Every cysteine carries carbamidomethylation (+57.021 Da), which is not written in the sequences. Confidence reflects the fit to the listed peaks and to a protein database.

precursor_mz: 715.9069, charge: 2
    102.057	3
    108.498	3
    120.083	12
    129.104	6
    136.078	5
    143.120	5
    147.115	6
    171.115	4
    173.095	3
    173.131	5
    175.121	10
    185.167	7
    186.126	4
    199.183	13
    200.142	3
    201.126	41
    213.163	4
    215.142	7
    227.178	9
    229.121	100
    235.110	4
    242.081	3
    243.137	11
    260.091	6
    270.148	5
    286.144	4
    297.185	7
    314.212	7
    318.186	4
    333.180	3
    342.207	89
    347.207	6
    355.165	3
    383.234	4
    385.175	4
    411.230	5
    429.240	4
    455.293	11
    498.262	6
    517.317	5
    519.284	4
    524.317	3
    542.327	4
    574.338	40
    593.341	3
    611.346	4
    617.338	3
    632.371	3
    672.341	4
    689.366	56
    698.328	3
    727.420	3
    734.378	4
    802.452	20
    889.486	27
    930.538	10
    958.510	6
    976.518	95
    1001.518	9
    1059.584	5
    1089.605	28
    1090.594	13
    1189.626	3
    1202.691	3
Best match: DLLISSIN[+0.9840]GGITAR (very high, 99%)
Modifications: deamidation on N8 | Formula: C61H107N17O22 | Theoretical neutral mass: 1429.7777 Da | Error: +15.1 ppm | Source protein: Daptomycin-sensing surface protein LiaX (liaX, A0AAW9JQL8) | Protein's organism: Carnobacterium maltaromaticum
Fragment assignments:
mz,ion
229.12,b2+
976.52,y10+
342.21,b3+
689.37,y7+
201.13,a2+
574.34,y6+
1089.61,y11+
889.49,y9+
802.45,y8+
199.18,internal LL-CO
455.29,b4+
175.12,y1+
227.18,internal LL
314.21,a3+
215.14,internal IT
347.21,y3+
958.51,y10-H2O+
143.12,internal GI-CO
517.32,y5+
171.12,internal GI
672.34,y7-NH3+
286.14,internal IN[+0.9840]G
611.35,b6-H2O+
542.33,b5+
524.32,b5-H2O+
1202.69,y12+
173.10,internal TA
593.34,y12-NH3++

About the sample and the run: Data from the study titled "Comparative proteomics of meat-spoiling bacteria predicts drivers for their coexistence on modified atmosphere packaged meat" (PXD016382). Sample details: material: bacterial cells; medium: meat simulation medium; time: exponential growth phase. The proteins underwent trypsin digestion. Fragmentation: HCD; instrument: Q Exactive HF-X.